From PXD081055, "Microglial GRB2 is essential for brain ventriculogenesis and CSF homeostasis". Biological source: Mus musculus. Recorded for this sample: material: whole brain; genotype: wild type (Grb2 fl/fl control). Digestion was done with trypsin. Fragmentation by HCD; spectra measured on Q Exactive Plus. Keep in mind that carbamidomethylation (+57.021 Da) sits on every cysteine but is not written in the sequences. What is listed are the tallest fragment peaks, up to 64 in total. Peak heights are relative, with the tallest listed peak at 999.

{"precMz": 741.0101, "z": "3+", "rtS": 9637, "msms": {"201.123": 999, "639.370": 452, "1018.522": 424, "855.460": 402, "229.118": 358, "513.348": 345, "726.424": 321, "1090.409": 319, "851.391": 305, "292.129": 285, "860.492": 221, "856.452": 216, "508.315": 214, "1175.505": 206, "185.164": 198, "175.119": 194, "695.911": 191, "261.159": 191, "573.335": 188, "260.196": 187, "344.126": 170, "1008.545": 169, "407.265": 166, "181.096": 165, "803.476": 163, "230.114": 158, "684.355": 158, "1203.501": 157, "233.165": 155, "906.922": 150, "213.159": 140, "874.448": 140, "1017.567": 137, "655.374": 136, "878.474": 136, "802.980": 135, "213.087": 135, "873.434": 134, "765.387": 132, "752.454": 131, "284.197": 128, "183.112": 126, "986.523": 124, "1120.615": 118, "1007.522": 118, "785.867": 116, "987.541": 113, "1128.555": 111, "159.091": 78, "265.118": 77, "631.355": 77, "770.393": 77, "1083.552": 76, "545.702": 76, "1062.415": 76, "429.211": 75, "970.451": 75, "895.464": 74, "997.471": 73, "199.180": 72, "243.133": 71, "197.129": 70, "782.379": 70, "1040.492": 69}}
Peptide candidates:
1. DLYQMSDSQLYEAFTFLK plus a sodium ion in place of a proton (+21.982 Da), site not determined (90%)
Assigned peaks: 201.123 [a2], 1018.522 [y8], 855.460 [y7], 229.118 [b2], 726.424 [y6], 1090.409 [b9], 851.391 [y14²⁺], 508.315 [y4], 1175.505 [a10], 260.196 [y2], 407.265 [y3], 1203.501 [b10], 655.374 [y5], 785.867 [y13²⁺], 1062.415 [a9]